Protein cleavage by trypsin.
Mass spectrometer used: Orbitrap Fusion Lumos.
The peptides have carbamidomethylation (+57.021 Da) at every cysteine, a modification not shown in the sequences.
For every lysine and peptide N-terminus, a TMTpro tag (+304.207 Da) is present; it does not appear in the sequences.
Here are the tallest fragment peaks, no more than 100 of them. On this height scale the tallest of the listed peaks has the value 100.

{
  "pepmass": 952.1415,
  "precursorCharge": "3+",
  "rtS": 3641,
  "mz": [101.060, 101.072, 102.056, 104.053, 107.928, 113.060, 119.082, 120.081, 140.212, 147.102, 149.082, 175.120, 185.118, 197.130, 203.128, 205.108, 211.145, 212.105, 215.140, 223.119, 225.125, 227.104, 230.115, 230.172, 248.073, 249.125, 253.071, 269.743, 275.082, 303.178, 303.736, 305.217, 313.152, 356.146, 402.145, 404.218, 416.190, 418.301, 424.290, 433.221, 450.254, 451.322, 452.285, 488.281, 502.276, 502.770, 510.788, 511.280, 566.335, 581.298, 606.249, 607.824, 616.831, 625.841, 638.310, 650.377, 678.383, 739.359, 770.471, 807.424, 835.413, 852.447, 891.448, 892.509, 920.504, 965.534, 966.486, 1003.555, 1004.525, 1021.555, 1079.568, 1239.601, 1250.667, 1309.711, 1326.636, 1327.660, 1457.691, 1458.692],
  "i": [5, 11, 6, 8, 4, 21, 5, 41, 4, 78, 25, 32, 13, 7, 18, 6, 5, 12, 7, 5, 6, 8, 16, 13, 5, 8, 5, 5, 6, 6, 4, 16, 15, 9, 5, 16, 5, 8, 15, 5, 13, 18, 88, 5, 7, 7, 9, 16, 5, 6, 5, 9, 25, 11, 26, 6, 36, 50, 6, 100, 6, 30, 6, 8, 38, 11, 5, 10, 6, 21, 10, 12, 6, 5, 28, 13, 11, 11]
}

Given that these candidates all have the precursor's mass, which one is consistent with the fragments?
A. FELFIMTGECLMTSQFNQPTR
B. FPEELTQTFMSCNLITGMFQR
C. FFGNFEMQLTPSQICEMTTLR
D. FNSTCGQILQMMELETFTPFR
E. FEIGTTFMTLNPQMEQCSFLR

Option B: FPEELTQTFMSCNLITGMFQR.

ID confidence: confident, 99%
Labelled peaks: 101.072: immonium Q, 102.056: immonium E, 104.053: immonium M, 120.081: immonium F, 175.120: y1, 197.130: int. LT-H2O, 212.105: int. TQ-H2O, 215.140: int. LT, 227.104: int. PE, 230.115: int. TQ, 248.073: int. SC, 249.125: int. TF, 275.082: int. CN, 303.178: y2, 305.217: whole tag, 356.146: int. PEE, 424.290: a1, 433.221: y3-NH3, 450.254: y3, 452.285: b1, 581.298: y4, 638.310: y5, 650.377: a3, 678.383: b3, 739.359: y6, 807.424: b4, 835.413: y7-NH3, 852.447: y7, 892.509: a5, 920.504: b5, 965.534: y8, 1003.555: b6-H2O, 1021.555: b6, 1079.568: y9, 1239.601: y10, 1250.667: b8, 1326.636: y11, 1457.691: y12, 1458.692: y12 isotope